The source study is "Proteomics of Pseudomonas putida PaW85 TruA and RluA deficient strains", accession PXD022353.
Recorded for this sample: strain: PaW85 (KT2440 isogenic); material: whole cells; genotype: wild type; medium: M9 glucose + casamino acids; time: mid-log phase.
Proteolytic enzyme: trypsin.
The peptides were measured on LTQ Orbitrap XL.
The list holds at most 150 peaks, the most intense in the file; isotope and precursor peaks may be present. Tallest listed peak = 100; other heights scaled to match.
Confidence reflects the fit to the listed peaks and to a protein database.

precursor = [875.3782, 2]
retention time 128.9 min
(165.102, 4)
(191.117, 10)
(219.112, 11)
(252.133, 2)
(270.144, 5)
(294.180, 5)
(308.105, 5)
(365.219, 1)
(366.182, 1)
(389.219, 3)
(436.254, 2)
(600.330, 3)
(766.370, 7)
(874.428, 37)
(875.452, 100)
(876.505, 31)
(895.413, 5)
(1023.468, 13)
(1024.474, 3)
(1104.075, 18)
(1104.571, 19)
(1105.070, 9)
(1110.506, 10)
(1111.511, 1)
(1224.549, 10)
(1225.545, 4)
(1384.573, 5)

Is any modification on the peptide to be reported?
Yes, it has carbamidomethylation on C4.

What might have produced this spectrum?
{"AFFC[Carbamidomethyl]NSGAESNEAAFK": "99%"}

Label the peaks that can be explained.
y2 at 294.180, y3 at 365.219, y4 at 436.254, y7 at 766.370, y8 at 895.413, y10 at 1023.468, y11 at 1110.506, y12 at 1224.549, y13 at 1384.573, b2 at 219.112, b3 at 366.182, a2 at 191.117, FC[Carbamidomethyl] internal at 308.105, y10+i at 1024.474, y11+i at 1111.511, y12+i at 1225.545